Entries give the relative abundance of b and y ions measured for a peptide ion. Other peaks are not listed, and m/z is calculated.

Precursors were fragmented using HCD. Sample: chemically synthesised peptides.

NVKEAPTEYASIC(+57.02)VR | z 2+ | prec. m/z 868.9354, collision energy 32
175.119 | 6 <y1>
214.119 | 13 <b2>
342.214 | 7 <b3>
434.218 | 6 <y3>
471.256 | 24 <b4>
542.293 | 26 <b5>
598.292 | 4 <y10(2+)>
634.334 | 8 <y5>
705.371 | 9 <y6>
762.380 | 36 <y13(2+)>
868.435 | 15 <y7>
869.436 | 64 <b8>
997.477 | 3 <y8>
1098.525 | 4 <y9>
1195.578 | 100 <y10>
1266.615 | 50 <y11>
1395.657 | 38 <y12>
1523.752 | 7 <y13>

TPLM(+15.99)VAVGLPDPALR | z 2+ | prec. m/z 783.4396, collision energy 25
175.119 | 11 <y1>
456.293 | 89 <y4>
459.227 | 18 <b4>
558.296 | 31 <b5>
629.333 | 47 <b6>
668.373 | 90 <y6>
728.401 | 59 <b7>
781.457 | 28 <y7>
838.478 | 100 <y8>
898.507 | 41 <b9>
937.547 | 40 <y9>
1008.584 | 74 <y10>
1107.652 | 31 <y11>
1110.586 | 32 <b11>

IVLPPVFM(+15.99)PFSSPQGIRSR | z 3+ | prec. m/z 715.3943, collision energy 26
213.160 | 44 <b2>
326.244 | 12 <b3>
423.297 | 1 <b4>
616.331 | 2 <y11(2+)>
689.848 | 1 <y12(2+)>
763.383 | 3 <y13(2+)>
812.917 | 1 <y14(2+)>
861.443 | 36 <y15(2+)>
909.970 | 100 <y16(2+)>
966.512 | 24 <y17(2+)>
1016.046 | 3 <y18(2+)>

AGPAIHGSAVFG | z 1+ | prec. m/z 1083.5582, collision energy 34
226.119 | 56 <b3>
297.156 | 88 <b4>
410.240 | 36 <b5>
547.299 | 100 <b6>
604.320 | 34 <b7>
674.326 | 77 <y7>
691.352 | 38 <b8>
762.389 | 68 <b9>
861.458 | 59 <b10>
955.500 | 11 <y10>
1008.526 | 21 <b11>

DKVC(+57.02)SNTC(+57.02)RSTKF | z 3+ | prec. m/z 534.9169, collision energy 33
166.086 | 54 <y1>
244.129 | 46 <b2>
294.181 | 12 <y2>
343.198 | 35 <b3>
395.229 | 2 <y3>
399.700 | 2 <y6(2+)>
403.179 | 2 <b7(2+)>
450.224 | 4 <y7(2+)>
482.261 | 3 <y4>
503.228 | 7 <b4>
507.245 | 5 <y8(2+)>
550.761 | 21 <y9(2+)>
561.245 | 4 <b9(2+)>
590.260 | 4 <b5>
604.761 | 4 <b10(2+)>
630.777 | 100 <y10(2+)>
638.362 | 2 <y5>
655.285 | 14 <b11(2+)>
680.311 | 100 <y11(2+)>
704.303 | 2 <b6>
719.332 | 33 <b12(2+)>
744.358 | 2 <y12(2+)>
798.393 | 6 <y6>
899.440 | 6 <y7>
1013.483 | 4 <y8>
1100.515 | 11 <y9>

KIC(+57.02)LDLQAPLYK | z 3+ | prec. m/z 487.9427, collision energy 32
147.113 | 12 <y1>
201.612 | 1 <b3(2+)>
242.186 | 4 <b2>
258.154 | 1 <b4(2+)>
260.660 | 27 <y4(2+)>
310.176 | 49 <y2>
315.668 | 5 <b5(2+)>
360.208 | 1 <y6(2+)>
372.210 | 3 <b6(2+)>
402.217 | 18 <b3>
423.260 | 13 <y3>
471.758 | 1 <b8(2+)>
515.301 | 12 <b4>
520.313 | 74 <y4>
591.350 | 53 <y5>
630.328 | 100 <b5>
719.409 | 12 <y6>
743.412 | 25 <b6>
832.493 | 2 <y7>
871.471 | 7 <b7>
942.508 | 2 <b8>
947.520 | 1 <y8>